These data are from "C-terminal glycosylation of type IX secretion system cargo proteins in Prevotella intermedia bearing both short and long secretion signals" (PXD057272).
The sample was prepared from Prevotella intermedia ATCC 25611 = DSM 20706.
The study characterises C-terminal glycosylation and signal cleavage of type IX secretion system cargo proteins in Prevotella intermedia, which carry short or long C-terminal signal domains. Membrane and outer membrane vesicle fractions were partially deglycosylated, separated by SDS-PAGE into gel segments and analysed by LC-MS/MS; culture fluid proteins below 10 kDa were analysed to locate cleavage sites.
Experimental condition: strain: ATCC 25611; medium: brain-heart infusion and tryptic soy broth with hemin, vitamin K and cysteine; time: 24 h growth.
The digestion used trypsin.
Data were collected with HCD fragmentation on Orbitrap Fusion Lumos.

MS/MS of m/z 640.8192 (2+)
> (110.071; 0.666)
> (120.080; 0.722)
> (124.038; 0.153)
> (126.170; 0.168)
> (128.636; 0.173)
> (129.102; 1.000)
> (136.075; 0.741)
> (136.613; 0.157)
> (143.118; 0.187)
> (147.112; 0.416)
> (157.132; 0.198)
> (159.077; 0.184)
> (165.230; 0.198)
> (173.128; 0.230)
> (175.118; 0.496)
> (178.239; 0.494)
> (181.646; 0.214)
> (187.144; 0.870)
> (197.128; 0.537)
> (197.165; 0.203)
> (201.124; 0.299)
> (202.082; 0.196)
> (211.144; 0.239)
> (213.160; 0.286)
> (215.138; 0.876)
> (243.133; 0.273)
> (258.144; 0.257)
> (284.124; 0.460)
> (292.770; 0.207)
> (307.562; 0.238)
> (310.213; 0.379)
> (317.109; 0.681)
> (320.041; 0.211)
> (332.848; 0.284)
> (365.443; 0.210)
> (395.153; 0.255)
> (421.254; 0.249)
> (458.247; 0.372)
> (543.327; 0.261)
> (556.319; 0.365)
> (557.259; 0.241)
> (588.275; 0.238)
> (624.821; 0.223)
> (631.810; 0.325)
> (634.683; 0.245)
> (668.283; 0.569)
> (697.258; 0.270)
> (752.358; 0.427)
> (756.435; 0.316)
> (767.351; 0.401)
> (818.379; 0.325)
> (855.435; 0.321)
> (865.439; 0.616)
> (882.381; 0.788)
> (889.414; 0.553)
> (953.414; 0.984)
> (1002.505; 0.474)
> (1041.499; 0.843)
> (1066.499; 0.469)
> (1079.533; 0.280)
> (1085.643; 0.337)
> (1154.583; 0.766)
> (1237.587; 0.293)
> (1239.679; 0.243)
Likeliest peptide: LTLADVQM[Oxidation]SMR
Estimated probability: 0.65
Other contenders: LTLADVQMSM[Oxidation]R 0.35
The fragments leave the site open.
Measured neutral mass: 1279.624 Da
Fragment ions, assuming the first: y1 (175.118), a2 (187.144), b2-H2O (197.128), b2 (215.138), b3-H2O (310.213), p-H2O^2 (631.810), y5 (668.283), y6 (767.351), y7-CH4SO (818.379), y7 (882.381), y8-CH4SO (889.414), y8 (953.414), y9-CH4SO (1002.505), y9 (1066.499)